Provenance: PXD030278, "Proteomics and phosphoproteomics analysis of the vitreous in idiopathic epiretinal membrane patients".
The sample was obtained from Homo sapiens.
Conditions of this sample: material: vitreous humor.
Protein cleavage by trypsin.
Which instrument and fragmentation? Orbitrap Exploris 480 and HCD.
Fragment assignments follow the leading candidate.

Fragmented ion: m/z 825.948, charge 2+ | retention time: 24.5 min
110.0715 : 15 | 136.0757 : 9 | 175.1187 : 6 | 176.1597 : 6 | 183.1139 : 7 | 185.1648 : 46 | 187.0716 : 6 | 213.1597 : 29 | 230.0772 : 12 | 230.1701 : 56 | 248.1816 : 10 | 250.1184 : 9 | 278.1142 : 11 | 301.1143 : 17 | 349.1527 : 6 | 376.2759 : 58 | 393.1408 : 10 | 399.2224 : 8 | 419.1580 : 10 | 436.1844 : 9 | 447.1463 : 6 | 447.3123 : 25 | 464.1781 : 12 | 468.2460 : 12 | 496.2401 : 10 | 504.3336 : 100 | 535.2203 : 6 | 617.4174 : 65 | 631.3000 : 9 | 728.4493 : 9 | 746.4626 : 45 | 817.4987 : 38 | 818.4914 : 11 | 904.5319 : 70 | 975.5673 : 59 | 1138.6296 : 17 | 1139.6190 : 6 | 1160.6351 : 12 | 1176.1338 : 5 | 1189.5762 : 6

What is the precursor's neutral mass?
It comes to 1649.881 Da, via (m/z − 1.00728) × 2.

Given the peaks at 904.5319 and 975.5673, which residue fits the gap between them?
It works out to 71.0354, which fits alanine (A) (residue mass 71.0371).

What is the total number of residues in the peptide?
Length: 14 residues.

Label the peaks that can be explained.
y1 +K[+229.1629] = 376.2759, y2 +A = 447.3123, y3 +G = 504.3336, y4 +L = 617.4174, y5 +E = 746.4626, y6 +A = 817.4987, y7 +S = 904.5319, y8 +A = 975.5673, y9 +Y = 1138.6296, b2 +LV = 213.1597, b4 +AD = 399.2224, y5-H2O = 728.4493, b5-NH3 = 496.2401, a2 = 185.1648, int(AD) = 187.0716, int(DN) = 230.0772, int(NY-CO) = 250.1184, int(NY) = 278.1142, int(ADN) = 301.1143, int(NYA) = 349.1527, int(DNY) = 393.1408, int(NYAS) = 436.1844, int(ADNY) = 464.1781, immonium Y = 136.0757, cleaved tag = 230.1701

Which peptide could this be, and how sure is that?
LVADNYASAELGAK[+229.1629]
Conf.: high, 99%
Other possibilities: nothing close

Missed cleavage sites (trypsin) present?
Zero missed sites.

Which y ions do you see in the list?
y1, y2, y3, y4, y5, y6, y7, y8 and y9.

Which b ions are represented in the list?
b2 and b4.